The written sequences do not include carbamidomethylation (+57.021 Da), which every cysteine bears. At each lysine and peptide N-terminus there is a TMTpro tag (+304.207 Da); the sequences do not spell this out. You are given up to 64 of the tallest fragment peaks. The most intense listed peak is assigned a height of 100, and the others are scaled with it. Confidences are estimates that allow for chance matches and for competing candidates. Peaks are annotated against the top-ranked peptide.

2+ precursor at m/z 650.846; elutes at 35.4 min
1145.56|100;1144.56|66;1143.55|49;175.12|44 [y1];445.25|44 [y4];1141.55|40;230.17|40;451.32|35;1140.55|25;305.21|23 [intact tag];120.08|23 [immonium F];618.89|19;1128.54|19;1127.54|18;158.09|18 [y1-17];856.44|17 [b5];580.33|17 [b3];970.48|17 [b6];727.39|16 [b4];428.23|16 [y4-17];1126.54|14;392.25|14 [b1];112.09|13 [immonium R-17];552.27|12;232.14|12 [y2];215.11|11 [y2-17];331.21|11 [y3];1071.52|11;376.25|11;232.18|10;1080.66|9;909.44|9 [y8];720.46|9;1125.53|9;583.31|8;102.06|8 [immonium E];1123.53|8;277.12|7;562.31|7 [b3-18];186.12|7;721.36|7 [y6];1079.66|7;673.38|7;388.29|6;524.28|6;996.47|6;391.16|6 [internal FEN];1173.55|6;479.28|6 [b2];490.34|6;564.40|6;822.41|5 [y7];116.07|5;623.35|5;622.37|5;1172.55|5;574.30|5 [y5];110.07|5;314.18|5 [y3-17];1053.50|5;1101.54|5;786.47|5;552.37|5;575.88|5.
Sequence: SSTFENVGR
Estimated probability: 99%
Modifications: only the fixed ones
Chemical formula: C49[13C]7H90N14[15N]2O19
Share of listed intensity explained: 36%
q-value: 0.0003
Neutral mass: 1299.677 Da

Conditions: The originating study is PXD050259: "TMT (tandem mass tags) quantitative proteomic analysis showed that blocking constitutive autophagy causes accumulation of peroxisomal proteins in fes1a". Species: Arabidopsis thaliana. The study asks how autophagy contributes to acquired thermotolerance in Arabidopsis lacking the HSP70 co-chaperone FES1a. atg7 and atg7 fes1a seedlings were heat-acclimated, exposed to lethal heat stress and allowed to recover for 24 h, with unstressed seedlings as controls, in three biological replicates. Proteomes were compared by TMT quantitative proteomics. Sample details: material: seedlings; medium: MS solid medium. The protease here was trypsin. The measurements used Q Exactive HF as the mass spectrometer and HCD for fragmentation.